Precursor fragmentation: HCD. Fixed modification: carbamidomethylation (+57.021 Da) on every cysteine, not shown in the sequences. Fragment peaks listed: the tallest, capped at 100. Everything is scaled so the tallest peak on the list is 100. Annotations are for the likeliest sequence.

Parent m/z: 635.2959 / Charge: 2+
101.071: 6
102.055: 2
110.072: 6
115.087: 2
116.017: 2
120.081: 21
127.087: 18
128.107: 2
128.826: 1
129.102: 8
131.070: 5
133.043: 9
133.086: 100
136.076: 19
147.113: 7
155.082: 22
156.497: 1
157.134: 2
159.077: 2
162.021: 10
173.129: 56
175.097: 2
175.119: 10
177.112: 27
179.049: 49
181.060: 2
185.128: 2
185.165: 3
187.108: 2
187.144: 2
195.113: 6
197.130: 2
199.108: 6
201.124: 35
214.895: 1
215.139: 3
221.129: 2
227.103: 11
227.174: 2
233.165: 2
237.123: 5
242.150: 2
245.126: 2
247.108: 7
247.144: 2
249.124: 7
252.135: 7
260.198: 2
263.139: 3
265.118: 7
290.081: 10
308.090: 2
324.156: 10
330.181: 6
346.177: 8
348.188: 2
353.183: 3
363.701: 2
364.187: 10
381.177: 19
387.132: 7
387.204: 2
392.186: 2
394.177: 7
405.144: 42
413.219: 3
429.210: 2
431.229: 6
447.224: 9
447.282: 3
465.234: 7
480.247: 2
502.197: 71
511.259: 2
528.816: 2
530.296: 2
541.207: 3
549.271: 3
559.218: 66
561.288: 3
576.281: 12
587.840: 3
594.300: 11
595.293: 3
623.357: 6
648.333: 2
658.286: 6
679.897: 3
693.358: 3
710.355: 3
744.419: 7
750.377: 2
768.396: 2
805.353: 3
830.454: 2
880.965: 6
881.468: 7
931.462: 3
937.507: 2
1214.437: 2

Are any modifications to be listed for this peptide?
The answer is no.

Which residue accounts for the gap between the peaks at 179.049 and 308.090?
gap=129.041; residue=glutamate (E); residue mass=129.043

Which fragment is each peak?
- y1 +C, 179.049
- y2 +E, 308.090
- y3 +P, 405.144
- y4 +P, 502.197
- y5 +G, 559.218
- y6 +V, 658.286
- y7 +F, 805.353
- b2 +TV, 201.124
- b3 +Y, 364.187
- b4 +T, 465.234
- b7 +FVG, 768.396
- y2-H2O, 290.081
- y3-H2O, 387.132
- y5-H2O, 541.207
- b3-H2O, 346.177
- b4-H2O, 447.224
- b6-H2O, 693.358
- b7-H2O, 750.377
- a2, 173.129
- internal GP-CO, 127.087
- internal GP, 155.082
- internal PP, 195.113
- internal PE-CO, 199.108
- internal TF-CO, 221.129
- internal PE, 227.103
- internal YT-CO, 237.123
- internal YT-H2O, 247.108
- internal FV, 247.144
- internal TF, 249.124
- internal GPP, 252.135
- internal VY, 263.139
- internal YT, 265.118
- internal PPE, 324.156
- internal GPPE, 381.177
- internal VYTF, 511.259
- imm E, 102.055
- imm F, 120.081
- imm C(cam), 133.043
- imm Y, 136.076

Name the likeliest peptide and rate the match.
TVYTFVGPPEC, 99%

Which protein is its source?
Formimidoyltransferase-cyclodeaminase (FTCD, O95954), residues 47 to 57.

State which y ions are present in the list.
y1, y2, y3, y4, y5, y6 and y7.

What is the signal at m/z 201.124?
The peak at m/z 201.124 belongs to b2, i.e. the first 2 residues (TV), charge 1+.

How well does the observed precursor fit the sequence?
Calculation gives m/z 635.2946, hence an error of +2.0 ppm.